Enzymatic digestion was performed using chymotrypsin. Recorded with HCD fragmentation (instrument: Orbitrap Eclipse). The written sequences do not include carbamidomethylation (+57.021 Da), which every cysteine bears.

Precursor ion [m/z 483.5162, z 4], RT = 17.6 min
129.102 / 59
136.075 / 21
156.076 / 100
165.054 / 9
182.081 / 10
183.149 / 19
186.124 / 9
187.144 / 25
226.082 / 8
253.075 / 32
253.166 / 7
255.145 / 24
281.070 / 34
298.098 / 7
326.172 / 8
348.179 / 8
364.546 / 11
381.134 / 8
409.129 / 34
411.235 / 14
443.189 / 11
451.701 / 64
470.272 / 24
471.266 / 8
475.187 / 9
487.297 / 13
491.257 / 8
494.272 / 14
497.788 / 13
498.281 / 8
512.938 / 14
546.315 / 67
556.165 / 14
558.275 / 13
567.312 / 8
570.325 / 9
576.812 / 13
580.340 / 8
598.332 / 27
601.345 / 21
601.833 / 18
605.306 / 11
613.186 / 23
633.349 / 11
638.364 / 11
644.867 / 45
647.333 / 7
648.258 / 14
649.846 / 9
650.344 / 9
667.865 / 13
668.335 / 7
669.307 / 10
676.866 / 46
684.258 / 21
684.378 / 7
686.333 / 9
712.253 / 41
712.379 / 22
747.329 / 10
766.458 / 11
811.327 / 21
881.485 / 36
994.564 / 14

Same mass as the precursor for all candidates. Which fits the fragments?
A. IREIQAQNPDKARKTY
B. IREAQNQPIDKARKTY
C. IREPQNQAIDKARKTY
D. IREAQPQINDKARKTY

The answer is B, IREAQNQPIDKARKTY.

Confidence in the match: 99%
Peak annotations:
immonium Y	136.08
y1	182.08
b2-NH3	253.17
internal PID	326.17
b6-NH3^2	348.18
y9^3	364.55
internal EAQN	443.19
b4	470.27
internal DKAR	471.27
y8^2	497.79
y9^2	546.32
b5	598.33
y10-H2O^2	601.35
y10-NH3^2	601.83
y5	638.36
a6	684.38
b6	712.38
y6	766.46
y7	881.49
y8	994.56